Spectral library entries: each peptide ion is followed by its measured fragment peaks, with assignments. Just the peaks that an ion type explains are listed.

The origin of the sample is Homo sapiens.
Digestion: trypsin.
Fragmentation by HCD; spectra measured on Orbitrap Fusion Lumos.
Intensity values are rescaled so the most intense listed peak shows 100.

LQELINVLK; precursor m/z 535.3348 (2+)
956.579 [12] [y8]
939.553 [28] [y8-NH3]
938.569 [1] [y8-H2O]
828.521 [100] [y7]
810.505 [9] [y7-H2O]
792.464 [1] [b7-H2O]
699.478 [26] [y6]
597.362 [2] [b5]
586.394 [19] [y5]
526.824 [2] [precursor-NH3^2+]
484.278 [3] [b4]
478.794 [3] [y8^2+]
473.310 [21] [y4]
470.284 [14] [y8-NH3^2+]
469.789 [25] [y8-H2O^2+]
467.251 [3] [b4-NH3]
456.287 [2] [y4-NH3]
440.287 [4] [internal LINV]
371.194 [13] [b3]
359.266 [5] [y3]
356.219 [2] [internal ELI]
354.167 [4] [b3-NH3]
350.243 [2] [y6^2+]
341.219 [3] [internal LIN]
338.208 [1] [internal ELI-H2O]
327.203 [6] [internal INV]
260.197 [10] [y2]
258.109 [4] [internal QE]
243.133 [2] [internal EL]
242.150 [42] [b2]
230.114 [1] [internal QE-CO]
228.135 [3] [internal IN]
225.124 [19] [b2-NH3]
214.155 [4] [a2]
214.119 [2] [internal NV]
186.124 [1] [internal NV-CO]
147.113 [8] [y1]
130.086 [3] [y1-NH3]
129.102 [3] [y1-H2O]
Estimated confidence: 0.99

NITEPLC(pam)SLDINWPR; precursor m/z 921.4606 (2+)
1614.792 [50] [y13]
1513.742 [27] [y12]
1496.720 [6] [y12-NH3]
1495.735 [6] [y12-H2O]
1367.685 [8] [y11-NH3]
1366.696 [7] [y11-H2O]
1287.648 [17] [y10]
1270.639 [5] [b11]
1174.568 [77] [y9]
1000.525 [55] [y8]
913.489 [18] [y7]
912.471 [6] [precursor-H2O^2+]
800.409 [23] [y6]
692.856 [38] [y11^2+]
685.380 [43] [y5]
572.296 [14] [y4]
458.248 [11] [y3]
440.216 [20] [b4-H2O]
385.188 [12] [internal PLC(pam)]
329.183 [18] [b3]
328.151 [7] [internal TEP]
311.172 [50] [b3-H2O]
272.172 [29] [y2]
231.099 [9] [internal TE]
228.135 [63] [b2]
211.144 [14] [internal PL]
211.108 [5] [b2-NH3]
200.139 [100] [a2]
183.149 [22] [internal PL-CO]
175.119 [9] [y1]
Estimated confidence: 0.90

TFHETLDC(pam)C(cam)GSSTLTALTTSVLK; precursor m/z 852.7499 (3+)
1492.583 [10] [b13-H2O]
1391.551 [6] [b12-H2O]
1378.773 [9] [y14]
1322.515 [12] [b11]
1321.748 [5] [y13]
1304.504 [8] [b11-H2O]
1235.475 [7] [b10]
1234.724 [17] [y12]
1178.470 [9] [b9]
1147.695 [23] [y11]
1046.648 [30] [y10]
1018.436 [20] [b8]
990.442 [7] [a8]
933.563 [100] [y9]
844.386 [34] [b7]
832.516 [47] [y8]
826.366 [5] [b7-H2O]
761.479 [37] [y7]
746.803 [5] [b13-H2O^2+]
729.357 [13] [b6]
711.349 [10] [b6-H2O]
661.767 [9] [b11^2+]
652.758 [5] [b11-H2O^2+]
648.395 [33] [y6]
618.251 [5] [b10^2+]
616.273 [12] [b5]
547.347 [15] [y5]
515.226 [13] [b4]
509.724 [4] [b8^2+]
446.299 [13] [y4]
386.183 [13] [b3]
359.268 [6] [y3]
290.082 [5] [internal DC(pam)]
260.197 [9] [y2]
215.139 [6] [y4-NH3^2+]
Estimated confidence: 0.90